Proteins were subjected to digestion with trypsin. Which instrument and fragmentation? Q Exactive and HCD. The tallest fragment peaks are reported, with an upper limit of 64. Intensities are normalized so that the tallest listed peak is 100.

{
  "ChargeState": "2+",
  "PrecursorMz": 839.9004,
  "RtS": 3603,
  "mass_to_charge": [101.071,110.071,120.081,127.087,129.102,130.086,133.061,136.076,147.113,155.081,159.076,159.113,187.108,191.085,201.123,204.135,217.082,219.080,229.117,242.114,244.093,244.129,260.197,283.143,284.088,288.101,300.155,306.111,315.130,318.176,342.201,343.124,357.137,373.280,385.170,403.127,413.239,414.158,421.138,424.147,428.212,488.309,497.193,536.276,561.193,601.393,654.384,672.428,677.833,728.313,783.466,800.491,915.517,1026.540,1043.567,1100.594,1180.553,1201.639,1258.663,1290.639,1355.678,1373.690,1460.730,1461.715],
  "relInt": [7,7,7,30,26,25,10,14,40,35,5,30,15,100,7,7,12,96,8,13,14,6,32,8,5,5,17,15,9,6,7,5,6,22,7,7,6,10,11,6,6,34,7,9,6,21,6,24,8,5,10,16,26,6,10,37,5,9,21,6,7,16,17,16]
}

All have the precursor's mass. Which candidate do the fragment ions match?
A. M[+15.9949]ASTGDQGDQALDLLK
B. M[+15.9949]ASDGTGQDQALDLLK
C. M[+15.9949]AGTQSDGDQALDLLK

The answer is M[+15.9949]ASDGTGQDQALDLLK, option B.

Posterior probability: 99%
Assignments: y(1)+ at 147.113 | y(2)+ at 260.197 | y(3)+ at 373.280 | y(4)+ at 488.309 | y(5)+ at 601.393 | y(6)+ at 672.428 | y(7)+ at 800.491 | y(8)+ at 915.517 | y(9)+ at 1043.567 | y(10)+ at 1100.594 | y(11)+ at 1201.639 | y(12)+ at 1258.663 | y(13)+ at 1373.690 | y(14)+ at 1460.730 | b(2)+ at 219.080 | b(3)+ at 306.111 | b(4)+ at 421.138 | y(1)-H2O+ at 129.102 | y(1)-NH3+ at 130.086 | y(7)-NH3+ at 783.466 | y(9)-NH3+ at 1026.540 | y(13)-H2O+ at 1355.678 | b(2)-CH4SO+ at 155.081 | b(3)-CH4SO+ at 242.114 | b(3)-H2O+ at 288.101 | b(4)-H2O+ at 403.127 | b(6)-H2O+ at 561.193 | a(2)+ at 191.085 | int(AS) at 159.076 | int(LD-CO) at 201.123 | int(LD) at 229.117 | int(QD) at 244.093 | int(ALD) at 300.155 | int(DQA) at 315.130 | int(LDL) at 342.201 | int(ALDL) at 413.239 | int(DQAL) at 428.212 | immonium Q at 101.071